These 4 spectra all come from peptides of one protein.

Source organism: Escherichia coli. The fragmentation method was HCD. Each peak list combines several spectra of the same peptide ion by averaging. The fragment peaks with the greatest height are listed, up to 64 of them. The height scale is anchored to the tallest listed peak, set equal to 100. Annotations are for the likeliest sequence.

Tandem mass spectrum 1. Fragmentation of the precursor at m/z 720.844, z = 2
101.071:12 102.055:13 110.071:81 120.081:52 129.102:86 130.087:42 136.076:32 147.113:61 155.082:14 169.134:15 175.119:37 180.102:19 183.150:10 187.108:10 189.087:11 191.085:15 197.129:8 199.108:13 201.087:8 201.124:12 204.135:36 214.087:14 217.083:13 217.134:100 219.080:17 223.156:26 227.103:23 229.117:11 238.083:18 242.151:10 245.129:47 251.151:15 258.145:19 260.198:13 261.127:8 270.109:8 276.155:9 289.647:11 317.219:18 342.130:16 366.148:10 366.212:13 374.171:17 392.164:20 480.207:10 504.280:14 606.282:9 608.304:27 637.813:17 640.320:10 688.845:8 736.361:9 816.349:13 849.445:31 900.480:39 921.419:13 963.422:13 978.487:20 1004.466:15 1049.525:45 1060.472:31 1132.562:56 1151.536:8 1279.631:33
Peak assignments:
y1+ +K: 147.113
y2+ +G: 204.135
y3+ +L: 317.219
y6+ +PGD[Cation:Na]: 608.304
y7+ +Q: 736.361
y8+ +L: 849.445
y9+ +E: 978.487
y10+ +A: 1049.525
b2+ +PF: 245.129
b3+ +M[Oxidation]: 392.164
y1-H2O+: 129.102
y1-NH3+: 130.087
y2-NH3+: 187.108
y11-CH4SO+: 1132.562
y12-CH4SO+: 1279.631
b10-CH4SO+: 1060.472
a2+: 217.134
prec-CH4SO++: 688.845
internal FM[Oxidation]A: 366.148
imm(Q): 101.071
imm(E): 102.055
imm(F): 120.081
Sequence: PFM[Oxidation]AELQPGDLGK with a sodium ion in place of a proton (+21.982 Da); the site is not settled
Assignment confidence: almost certain, 99%

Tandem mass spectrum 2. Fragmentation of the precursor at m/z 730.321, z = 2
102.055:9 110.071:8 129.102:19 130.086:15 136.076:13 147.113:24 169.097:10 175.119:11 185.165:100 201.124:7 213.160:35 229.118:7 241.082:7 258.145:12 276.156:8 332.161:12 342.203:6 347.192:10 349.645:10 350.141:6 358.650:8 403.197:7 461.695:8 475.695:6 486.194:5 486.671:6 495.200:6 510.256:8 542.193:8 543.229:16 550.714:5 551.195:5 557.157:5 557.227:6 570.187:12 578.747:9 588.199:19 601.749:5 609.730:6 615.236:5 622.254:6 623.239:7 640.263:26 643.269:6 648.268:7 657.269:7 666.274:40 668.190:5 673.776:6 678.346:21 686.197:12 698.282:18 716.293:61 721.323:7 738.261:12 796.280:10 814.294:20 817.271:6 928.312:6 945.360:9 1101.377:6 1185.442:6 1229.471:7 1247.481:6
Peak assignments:
y1+ +K: 147.113
y2+ +E: 276.156
y3+ +A: 347.192
y4+ +Y: 510.256
y6+ +PA: 678.346
y9++ +GTD[Cation:K]: 495.200
y11+ +EE: 1247.481
y12++ +V: 673.776
b2+ +LV: 213.160
b3+ +E: 342.203
y1-H2O+: 129.102
y1-NH3+: 130.086
y2-H2O+: 258.145
y9-H2O++: 486.194
y10-H2O++: 550.714
y11-H2O+: 1229.471
y11-H2O++: 615.236
a2+: 185.165
prec-H2O++: 721.323
internal PA: 169.097
internal VE-CO: 201.124
internal VE: 229.118
internal PAY: 332.161
internal PAYA: 403.197
imm(E): 102.055
imm(Y): 136.076
Sequence: LVEEGTDPAYAEK with a potassium ion in place of a proton (+37.956 Da) (unlocalised)
Assignment confidence: almost certain, 99%

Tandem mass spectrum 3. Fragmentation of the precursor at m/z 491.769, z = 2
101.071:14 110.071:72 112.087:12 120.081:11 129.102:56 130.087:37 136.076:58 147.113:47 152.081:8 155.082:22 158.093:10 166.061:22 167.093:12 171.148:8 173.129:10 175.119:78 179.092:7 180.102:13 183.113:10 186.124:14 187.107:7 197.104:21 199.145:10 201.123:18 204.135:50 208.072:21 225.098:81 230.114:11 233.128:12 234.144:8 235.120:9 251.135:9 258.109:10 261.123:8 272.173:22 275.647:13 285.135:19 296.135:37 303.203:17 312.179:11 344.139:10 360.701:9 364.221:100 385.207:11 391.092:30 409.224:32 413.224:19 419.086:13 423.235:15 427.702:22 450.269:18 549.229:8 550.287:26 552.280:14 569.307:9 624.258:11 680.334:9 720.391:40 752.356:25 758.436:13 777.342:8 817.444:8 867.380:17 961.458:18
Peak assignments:
y1+ +K: 147.113
y2+ +G: 204.135
y3+ +V: 303.203
y7+: 758.436
b2+ +SH: 225.098
b3+ +A: 296.135
b4+ +I: 409.224
b5+ +E[Methyl]: 552.280
b6+ +Q: 680.334
y1-H2O+: 129.102
y1-NH3+: 130.087
y2-H2O+: 186.124
y2-NH3+: 187.107
a2+: 197.104
internal IE[Methyl]Q: 385.207
imm(Q): 101.071
imm(H): 110.071
Sequence: SHAIE[Methyl]QVGK
Assignment confidence: almost certain, 99%

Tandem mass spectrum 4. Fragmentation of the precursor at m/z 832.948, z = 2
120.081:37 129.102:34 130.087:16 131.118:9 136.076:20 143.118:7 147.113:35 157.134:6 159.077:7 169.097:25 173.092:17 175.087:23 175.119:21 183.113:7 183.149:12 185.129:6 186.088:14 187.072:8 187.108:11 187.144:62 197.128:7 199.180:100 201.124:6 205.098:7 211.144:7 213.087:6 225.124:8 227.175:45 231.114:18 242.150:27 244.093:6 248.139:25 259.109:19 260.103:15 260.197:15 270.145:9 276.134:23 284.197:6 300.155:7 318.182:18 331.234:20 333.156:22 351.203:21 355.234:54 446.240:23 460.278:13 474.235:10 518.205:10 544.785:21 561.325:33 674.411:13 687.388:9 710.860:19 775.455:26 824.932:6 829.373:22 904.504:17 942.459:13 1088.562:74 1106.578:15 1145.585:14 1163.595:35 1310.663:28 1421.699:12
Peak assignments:
y1+ +K: 147.113
y2+ +L: 260.197
y3+ +A: 331.234
y4+ +E: 460.278
y5+ +T: 561.325
y6+ +I: 674.411
y7+ +T: 775.455
y8+ +E: 904.504
y10+ +G[Oxidation]W: 1163.595
y11+ +F: 1310.663
b2+ +LI: 227.175
b3+ +Q: 355.234
y1-H2O+: 129.102
y1-NH3+: 130.087
y10-H2O+: 1145.585
y12-NH3+: 1421.699
y12-H2O++: 710.860
a2+: 199.180
internal AL-CO: 157.134
internal AL: 185.129
internal IQ: 242.150
internal QF-CO: 248.139
internal G[Oxidation]W: 260.103
internal QF: 276.134
imm(F): 120.081
Sequence: LIQFG[Oxidation]WETITEALK
Assignment confidence: almost certain, 99%

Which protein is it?
Ketol-acid reductoisomerase (NADP(+)) (ilvC, P05793).

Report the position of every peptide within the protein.
LVEEGTDPAYAEK (240-252), LIQFGWETITEALK (253-266), PFMAELQPGDLGK (434-446), SHAIEQVGK (467-475).

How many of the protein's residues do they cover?
Coverage = 49/491 residues = 10%.